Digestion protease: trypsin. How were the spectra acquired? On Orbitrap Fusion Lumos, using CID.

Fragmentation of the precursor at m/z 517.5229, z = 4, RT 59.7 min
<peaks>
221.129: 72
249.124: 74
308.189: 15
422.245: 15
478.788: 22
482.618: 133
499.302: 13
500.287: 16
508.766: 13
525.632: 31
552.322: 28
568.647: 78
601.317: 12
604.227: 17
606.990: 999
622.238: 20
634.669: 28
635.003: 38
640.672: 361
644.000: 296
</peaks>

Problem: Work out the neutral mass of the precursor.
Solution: 2066.062 Da = 4 × (m/z − 1.00728).

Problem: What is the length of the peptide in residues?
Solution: Residues: 17.

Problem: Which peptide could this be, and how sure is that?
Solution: FTDEESRVFLLDRGNIR
Confidence: 99%

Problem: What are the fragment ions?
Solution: 606.990 = y15^3 | 640.672 = y16^3 | 482.618 = y12^3 | 568.647 = y14^3 | 249.124 = b2 | 221.129 = a2 | 525.632 = y13^3 | 552.322 = y9^2 | 478.788 = y8^2 | 622.238 = b5 | 604.227 = b5-H2O | 308.189 = y5^2 | 422.245 = y7^2